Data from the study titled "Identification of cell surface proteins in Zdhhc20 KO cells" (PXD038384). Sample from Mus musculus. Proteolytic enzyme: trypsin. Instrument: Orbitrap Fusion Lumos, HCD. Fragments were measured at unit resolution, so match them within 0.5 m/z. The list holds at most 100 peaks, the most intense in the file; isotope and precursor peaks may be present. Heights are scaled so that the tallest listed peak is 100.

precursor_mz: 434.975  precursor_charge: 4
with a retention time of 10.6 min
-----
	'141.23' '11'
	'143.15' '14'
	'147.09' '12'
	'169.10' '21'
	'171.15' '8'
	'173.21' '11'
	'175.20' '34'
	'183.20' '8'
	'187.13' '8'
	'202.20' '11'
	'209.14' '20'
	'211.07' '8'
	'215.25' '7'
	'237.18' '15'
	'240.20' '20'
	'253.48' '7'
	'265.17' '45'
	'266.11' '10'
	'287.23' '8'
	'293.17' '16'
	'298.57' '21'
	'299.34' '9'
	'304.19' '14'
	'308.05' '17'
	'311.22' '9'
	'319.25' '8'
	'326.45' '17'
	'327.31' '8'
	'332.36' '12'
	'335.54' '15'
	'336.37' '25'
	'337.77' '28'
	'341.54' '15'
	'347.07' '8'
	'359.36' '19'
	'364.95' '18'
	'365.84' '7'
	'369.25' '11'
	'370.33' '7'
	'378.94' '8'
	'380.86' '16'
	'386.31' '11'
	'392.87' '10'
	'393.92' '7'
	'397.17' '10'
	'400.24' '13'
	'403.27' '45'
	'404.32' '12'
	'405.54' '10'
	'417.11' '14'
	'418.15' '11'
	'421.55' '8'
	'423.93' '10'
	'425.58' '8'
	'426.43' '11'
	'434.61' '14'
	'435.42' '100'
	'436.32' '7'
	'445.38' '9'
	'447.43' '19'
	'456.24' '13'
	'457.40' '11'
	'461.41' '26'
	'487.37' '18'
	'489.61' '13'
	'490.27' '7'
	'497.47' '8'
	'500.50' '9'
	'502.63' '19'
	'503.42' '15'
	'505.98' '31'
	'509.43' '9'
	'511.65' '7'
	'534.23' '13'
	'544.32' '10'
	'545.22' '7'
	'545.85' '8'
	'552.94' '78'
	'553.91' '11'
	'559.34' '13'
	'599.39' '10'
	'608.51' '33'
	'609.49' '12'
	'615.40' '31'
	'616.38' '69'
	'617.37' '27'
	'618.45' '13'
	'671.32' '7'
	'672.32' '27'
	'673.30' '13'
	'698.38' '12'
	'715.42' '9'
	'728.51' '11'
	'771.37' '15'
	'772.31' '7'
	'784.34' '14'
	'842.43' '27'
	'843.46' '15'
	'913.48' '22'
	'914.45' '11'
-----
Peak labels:
ion	m/z
y1	175.20
y2	304.19
y3	403.27
y5	559.34
y6	616.38
y7	715.42
b2	237.18
b4	397.17
b6	671.32
b6 2+	336.37
b7	784.34
b8 2+	461.41
a2	209.14
y3 M+1	404.32
y6 M+1	617.37
First choice: HVCGHHLHTVGGVVER (confidence 99%)
Molecular formula: C74H117N27O20S
Intensity explained: 21%
From protein: RELT-like protein 1 (Rell1, Q8K2J7)
Protein positions: 175-190
Protein's organism: Mus musculus
Order not fixed by the main ion series: H1-V2, C3-G4, G12-V13